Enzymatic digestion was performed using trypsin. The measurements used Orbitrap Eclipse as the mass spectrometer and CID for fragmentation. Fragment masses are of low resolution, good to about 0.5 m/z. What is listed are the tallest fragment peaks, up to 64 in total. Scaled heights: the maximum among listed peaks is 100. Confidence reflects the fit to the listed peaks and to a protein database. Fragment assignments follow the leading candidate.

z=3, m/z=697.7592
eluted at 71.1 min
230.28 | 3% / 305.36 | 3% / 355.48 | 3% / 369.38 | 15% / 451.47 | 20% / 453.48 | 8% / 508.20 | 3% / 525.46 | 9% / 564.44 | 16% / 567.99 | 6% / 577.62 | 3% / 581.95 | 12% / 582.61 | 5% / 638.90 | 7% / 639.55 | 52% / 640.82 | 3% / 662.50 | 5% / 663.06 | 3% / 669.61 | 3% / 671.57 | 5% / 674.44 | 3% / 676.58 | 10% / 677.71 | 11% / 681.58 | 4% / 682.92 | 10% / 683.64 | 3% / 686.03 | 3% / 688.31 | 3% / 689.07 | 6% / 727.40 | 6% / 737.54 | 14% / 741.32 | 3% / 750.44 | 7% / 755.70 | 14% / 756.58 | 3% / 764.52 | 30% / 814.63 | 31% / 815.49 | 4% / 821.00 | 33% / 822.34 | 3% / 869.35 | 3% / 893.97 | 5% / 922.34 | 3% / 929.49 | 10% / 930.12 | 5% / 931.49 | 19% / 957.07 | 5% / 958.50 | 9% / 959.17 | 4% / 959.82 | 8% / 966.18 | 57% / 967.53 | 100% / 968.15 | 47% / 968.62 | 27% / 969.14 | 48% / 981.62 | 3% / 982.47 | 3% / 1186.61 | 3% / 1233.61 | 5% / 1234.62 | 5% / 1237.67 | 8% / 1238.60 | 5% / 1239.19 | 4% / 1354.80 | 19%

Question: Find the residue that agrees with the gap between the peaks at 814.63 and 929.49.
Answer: Gap: 114.86 | Match: aspartate (D) | Residue mass: 115.03

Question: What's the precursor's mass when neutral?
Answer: 2090.256 Da, i.e. (m/z − 1.00728) × 3.

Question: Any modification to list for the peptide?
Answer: Yes, this peptide carries a TMTpro tag on the N-terminus, a TMTpro tag on K1 and a TMTpro tag on K11.

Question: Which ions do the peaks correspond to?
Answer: [(451.47, "y1 +K[TMTpro]"), (564.44, "y2 +L"), (727.40, "y3 +Y"), (814.63, "y4 +S"), (929.49, "y5 +D"), (1186.61, "y8 +GSI"), (1354.80, "y10 +PA"), (677.71, "y10^2"), (737.54, "b1 +[TMTpro]-K[TMTpro]"), (369.38, "b1^2"), (453.48, "b3^2 +PA"), (525.46, "b5^2 +GS"), (581.95, "b6^2 +I"), (639.55, "b7^2 +D"), (682.92, "b8^2 +S"), (764.52, "b9^2 +Y"), (821.00, "b10^2 +L"), (755.70, "b9-H2O^2"), (815.49, "y4 iso1")]

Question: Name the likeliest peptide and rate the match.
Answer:
1. [TMTpro]-K[TMTpro]PAGSIDSYLK[TMTpro]	99%

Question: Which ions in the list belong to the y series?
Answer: y1, y2, y3, y4, y5, y8 and y10.

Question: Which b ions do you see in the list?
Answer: b1, b3, b5, b6, b7, b8, b9 and b10.